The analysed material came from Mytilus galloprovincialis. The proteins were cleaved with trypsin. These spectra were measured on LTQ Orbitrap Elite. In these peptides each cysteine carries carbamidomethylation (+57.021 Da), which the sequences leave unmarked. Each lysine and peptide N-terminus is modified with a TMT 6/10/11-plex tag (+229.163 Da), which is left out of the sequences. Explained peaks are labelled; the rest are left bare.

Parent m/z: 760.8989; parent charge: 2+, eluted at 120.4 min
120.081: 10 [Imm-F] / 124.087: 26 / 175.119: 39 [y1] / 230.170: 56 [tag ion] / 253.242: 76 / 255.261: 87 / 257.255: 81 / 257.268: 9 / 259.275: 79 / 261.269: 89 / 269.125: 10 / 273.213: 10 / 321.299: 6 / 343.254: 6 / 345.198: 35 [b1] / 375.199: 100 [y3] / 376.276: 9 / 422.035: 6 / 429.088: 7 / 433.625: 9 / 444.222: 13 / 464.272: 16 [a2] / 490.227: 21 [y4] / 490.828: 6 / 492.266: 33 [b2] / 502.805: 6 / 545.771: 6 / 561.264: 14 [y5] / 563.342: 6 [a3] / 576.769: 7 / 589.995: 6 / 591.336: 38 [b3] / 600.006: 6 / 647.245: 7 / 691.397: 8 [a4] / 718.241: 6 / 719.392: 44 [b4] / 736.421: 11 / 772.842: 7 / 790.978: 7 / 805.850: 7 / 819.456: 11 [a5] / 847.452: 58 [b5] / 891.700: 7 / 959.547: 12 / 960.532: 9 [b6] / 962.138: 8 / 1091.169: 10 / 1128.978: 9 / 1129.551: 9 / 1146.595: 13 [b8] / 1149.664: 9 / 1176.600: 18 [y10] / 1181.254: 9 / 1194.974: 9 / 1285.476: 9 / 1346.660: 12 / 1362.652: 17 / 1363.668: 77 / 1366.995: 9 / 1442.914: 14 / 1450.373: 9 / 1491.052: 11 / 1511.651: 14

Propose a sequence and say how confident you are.
DFVQQLAN(deam)AER
ID confidence: 0.99